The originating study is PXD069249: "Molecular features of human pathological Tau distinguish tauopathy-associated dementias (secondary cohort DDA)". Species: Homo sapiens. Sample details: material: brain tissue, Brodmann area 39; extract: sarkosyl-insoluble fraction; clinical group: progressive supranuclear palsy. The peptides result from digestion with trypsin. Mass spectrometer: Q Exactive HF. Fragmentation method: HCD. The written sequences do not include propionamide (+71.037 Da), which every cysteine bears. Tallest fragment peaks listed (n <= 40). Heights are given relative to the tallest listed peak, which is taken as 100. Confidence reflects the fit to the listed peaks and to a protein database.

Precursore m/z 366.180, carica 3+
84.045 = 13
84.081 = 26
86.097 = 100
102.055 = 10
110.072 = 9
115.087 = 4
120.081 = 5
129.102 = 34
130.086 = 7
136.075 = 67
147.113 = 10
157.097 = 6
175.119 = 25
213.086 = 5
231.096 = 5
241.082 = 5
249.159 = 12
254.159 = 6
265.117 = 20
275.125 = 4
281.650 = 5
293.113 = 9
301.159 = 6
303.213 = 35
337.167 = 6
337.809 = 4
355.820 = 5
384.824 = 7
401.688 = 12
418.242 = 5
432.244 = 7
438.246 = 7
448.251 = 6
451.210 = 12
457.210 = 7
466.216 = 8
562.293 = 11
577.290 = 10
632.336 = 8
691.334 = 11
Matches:
1) LYEEGSN[Deamidated]KR (99%)
Modified residues: deamidation on N7
Theoretical neutral mass: 1095.5197 Da
Share of listed intensity explained: 66%
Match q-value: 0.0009
From protein: Proteasome subunit alpha type-3 (PSMA3, P25788)
Location: 58-66
Measured neutral mass: 1095.518 Da
Stretches of unproven order: L1-E3, G5-S6
Ion assignments: 84.045 [E-H2O immonium], 84.081 [K-NH3 immonium], 86.097 [L/I immonium], 102.055 [E immonium], 136.075 [Y immonium], 175.119 [y1+], 249.159 [a2+], 265.117 [int. YE-CO], 281.650 [y5++], 293.113 [int. YE], 303.213 [y2+], 337.167 [y6-H2O++], 401.688 [y7-H2O++], 418.242 [y3+], 562.293 [y5+], 691.334 [y6+]